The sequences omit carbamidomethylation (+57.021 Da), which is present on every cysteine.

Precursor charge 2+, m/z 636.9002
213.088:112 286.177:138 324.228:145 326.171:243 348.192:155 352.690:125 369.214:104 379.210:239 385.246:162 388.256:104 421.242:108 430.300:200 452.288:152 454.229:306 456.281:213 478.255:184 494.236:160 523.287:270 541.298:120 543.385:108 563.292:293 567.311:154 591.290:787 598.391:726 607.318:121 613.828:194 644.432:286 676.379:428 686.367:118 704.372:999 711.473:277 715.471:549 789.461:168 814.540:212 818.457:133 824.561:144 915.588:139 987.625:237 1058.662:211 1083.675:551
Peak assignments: y(3) +LQK at 388.256, y(5) +PL at 598.391, y(6) +L at 711.473, y(7) +L at 824.561, y(8) +Y at 987.625, y(9) +A at 1058.662, b(3) +TLA at 286.177
Peptide call: TLAYLLPLLQK
Match probability: 99%
Modifications: none; Elemental formula: C62H105N13O15; Calculated monoisotopic mass: 1271.7853 Da; Bond coverage: 6 of 10; Observed mass: 1271.786 Da; Residues whose order the peaks leave open: T1-L2, P7-L8, L9-K11

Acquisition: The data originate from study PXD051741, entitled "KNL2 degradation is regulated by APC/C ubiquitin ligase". Origin (species): Arabidopsis thaliana. Recorded for this sample: extract: IgG bead affinity purification, in-gel tryptic digest. The digestion used trypsin. Run on maXis.